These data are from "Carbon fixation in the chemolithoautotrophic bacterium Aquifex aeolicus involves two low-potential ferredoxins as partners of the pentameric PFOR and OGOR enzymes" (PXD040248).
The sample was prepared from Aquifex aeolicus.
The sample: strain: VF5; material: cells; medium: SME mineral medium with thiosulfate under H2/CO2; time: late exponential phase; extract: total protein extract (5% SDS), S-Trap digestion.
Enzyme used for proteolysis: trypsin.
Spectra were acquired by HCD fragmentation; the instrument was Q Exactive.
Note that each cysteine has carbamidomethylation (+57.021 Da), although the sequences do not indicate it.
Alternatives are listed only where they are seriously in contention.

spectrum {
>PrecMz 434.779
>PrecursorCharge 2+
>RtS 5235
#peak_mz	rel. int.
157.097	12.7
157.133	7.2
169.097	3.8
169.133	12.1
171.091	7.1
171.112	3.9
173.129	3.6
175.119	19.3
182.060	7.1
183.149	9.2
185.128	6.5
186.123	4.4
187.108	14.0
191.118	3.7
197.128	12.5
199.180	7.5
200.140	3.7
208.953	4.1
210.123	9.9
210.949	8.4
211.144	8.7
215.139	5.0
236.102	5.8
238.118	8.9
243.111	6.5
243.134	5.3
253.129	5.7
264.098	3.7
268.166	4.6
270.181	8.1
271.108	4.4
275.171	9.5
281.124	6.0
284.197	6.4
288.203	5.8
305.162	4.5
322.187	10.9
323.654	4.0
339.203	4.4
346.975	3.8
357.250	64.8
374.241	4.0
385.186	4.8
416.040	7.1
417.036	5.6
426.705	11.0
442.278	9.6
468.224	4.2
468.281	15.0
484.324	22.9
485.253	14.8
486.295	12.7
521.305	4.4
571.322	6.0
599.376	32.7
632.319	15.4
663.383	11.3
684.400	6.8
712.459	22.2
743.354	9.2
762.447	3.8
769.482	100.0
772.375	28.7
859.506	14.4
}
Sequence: VGLLEPIK (0.99)
Mods: none | Calculated mass: 867.5430 Da | Intensity explained: 38% | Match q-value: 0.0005 | Source protein: Translation initiation factor IF-2 (infB, O67825) | Protein positions: 699-706 | Taxon: Aquifex aeolicus | Cleavage: one end was not made by the enzyme | Residues the ladder does not order: P6-K8
Assigned peaks: 769.482 is y7, 357.250 is y3, 599.376 is y5, 712.459 is y6, 468.281 is y4-H2O, 157.097 is b2, 486.295 is y4, 270.181 is b3, 284.197 is GLL internal